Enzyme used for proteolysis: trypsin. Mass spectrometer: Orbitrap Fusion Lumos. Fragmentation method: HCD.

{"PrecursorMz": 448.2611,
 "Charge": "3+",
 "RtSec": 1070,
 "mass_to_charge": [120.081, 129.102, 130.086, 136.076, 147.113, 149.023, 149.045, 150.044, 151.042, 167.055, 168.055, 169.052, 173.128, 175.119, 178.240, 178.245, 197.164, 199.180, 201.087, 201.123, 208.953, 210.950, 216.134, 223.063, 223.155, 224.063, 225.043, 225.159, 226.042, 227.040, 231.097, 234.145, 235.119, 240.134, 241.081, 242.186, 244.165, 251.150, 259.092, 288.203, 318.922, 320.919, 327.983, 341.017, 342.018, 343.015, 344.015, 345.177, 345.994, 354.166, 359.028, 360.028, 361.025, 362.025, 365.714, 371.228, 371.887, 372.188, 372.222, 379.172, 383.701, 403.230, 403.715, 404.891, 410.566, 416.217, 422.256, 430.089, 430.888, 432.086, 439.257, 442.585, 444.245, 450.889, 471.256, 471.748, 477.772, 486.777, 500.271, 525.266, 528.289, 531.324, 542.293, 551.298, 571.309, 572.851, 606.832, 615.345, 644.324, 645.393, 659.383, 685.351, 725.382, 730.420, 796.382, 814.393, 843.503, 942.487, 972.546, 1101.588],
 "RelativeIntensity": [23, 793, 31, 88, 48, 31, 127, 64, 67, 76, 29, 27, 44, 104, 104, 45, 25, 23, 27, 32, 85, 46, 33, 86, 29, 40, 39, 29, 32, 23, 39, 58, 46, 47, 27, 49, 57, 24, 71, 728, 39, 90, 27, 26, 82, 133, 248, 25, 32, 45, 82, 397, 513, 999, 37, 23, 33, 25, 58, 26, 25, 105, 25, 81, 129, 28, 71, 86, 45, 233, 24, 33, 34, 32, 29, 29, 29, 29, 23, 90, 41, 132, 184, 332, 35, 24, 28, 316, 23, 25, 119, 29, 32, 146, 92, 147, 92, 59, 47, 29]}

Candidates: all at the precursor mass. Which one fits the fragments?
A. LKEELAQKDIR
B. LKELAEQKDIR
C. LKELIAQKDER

Candidate A: LKEELAQKDIR. Number of matched b and y ions: 18 for A, 13 for B and 8 for C.

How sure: 99%
Annotation:
- y1, 175.119
- b2-NH3, 225.159
- b2, 242.186
- y2, 288.203
- y6++, 365.714
- b3, 371.228
- QKD internal, 372.188
- y3, 403.230
- y10+++, 410.566
- y7++, 422.256
- parent-NH3+++, 442.585
- y8-H2O++, 477.772
- y8++, 486.777
- b4, 500.271
- b9++, 528.289
- y4, 531.324
- y9-H2O++, 542.293
- y9++, 551.298
- y10-NH3++, 606.832
- y10++, 615.345
- y5, 659.383
- y6, 730.420
- y7, 843.503
- y8, 972.546
- y9, 1101.588